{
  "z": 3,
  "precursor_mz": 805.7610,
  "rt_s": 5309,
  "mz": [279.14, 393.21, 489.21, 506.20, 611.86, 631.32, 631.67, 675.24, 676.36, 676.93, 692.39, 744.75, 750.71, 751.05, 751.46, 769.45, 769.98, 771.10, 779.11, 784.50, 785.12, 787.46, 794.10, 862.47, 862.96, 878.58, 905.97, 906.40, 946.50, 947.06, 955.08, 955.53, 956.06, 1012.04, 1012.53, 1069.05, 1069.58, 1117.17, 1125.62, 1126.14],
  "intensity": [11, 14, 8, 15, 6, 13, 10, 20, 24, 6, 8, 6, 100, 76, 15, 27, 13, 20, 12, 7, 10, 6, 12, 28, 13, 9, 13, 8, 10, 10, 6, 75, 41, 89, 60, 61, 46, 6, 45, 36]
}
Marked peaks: y2 at 279.14 | y3 at 393.21 | y4 at 506.20 | y6 at 692.39 | y8 at 878.58 | b6(2+) at 611.86 | b7(2+) at 676.36 | b8(2+) at 769.45 | b11(2+) at 905.97 | b12(2+) at 955.53 | b13(2+) at 1012.04 | b14(2+) at 1069.05 | b15(2+) at 1125.62 | y14-H2O(2+) at 955.08 | b12-H2O(2+) at 946.50 | b2 or y4-NH3 at 489.21 | b4 or y6-NH3 at 675.24
Suggested sequence: (+304.21)-ALEGDK(+304.21)EWGESVLNLM(+15.99), high
Elemental formula: C94[13C]14H173N21[15N]4O34S | Calculated mass: 2414.2649 Da | Error: -1.5 ppm | Intensity explained: 44% | Cleavages seen: 9 of 15 | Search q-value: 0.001 | From protein: Elongation factor Tu (tuf, A0A291QDM5) | Position in protein: 180-195 | Protein's organism: Streptomyces formicae | Specificity: one end was not made by the enzyme

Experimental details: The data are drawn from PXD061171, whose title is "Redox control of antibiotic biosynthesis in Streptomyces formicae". Source species: Streptomyces formicae. The sample: material: whole-cell biomass; medium: SFM agar; time: 5 days growth. Cleaved with trypsin. Acquisition: CID on Orbitrap Eclipse. Fragment masses are of low resolution, good to about 0.5 m/z.